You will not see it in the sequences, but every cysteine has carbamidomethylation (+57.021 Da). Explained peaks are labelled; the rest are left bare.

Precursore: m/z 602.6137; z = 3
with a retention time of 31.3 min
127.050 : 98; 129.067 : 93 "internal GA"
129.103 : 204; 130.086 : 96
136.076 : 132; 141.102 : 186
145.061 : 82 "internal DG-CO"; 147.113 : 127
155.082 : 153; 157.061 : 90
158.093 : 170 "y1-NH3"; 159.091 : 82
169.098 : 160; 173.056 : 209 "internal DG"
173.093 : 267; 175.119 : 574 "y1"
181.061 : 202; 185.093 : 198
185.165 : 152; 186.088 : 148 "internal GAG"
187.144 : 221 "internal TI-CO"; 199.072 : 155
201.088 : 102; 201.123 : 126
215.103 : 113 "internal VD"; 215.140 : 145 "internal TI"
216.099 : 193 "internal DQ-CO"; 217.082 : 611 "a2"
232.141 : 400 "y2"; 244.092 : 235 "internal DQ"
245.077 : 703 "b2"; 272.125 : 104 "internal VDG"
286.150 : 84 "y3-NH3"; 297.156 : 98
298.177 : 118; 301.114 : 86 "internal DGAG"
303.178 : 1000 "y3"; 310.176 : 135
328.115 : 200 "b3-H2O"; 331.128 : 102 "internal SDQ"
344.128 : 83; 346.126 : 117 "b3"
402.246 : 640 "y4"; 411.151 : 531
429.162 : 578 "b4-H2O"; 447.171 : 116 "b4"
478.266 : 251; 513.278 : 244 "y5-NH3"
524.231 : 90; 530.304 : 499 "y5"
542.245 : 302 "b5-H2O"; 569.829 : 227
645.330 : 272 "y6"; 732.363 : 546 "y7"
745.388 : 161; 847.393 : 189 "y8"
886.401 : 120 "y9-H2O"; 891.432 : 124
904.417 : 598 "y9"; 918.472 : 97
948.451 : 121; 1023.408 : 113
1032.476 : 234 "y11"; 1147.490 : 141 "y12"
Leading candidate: DETTIVDGAGDSDQVAGR
Conf.: 99%
Mods: none
Chemical formula: C71H116N22O33
Calculated mass: 1804.8075 Da
Error: +6.5 ppm
Share of listed intensity explained: 68%
Bonds covered: 14 of 17
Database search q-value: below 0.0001
Precursor neutral mass: 1804.819 Da
Order not fixed by the main ion series: D1-E2, I5-V6, G8-A9

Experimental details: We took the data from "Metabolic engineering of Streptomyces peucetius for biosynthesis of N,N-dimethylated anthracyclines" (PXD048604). Derived from Streptomyces peucetius subsp. caesius. For digestion, trypsin was used. MS/MS on Q Exactive HF, fragmentation by HCD.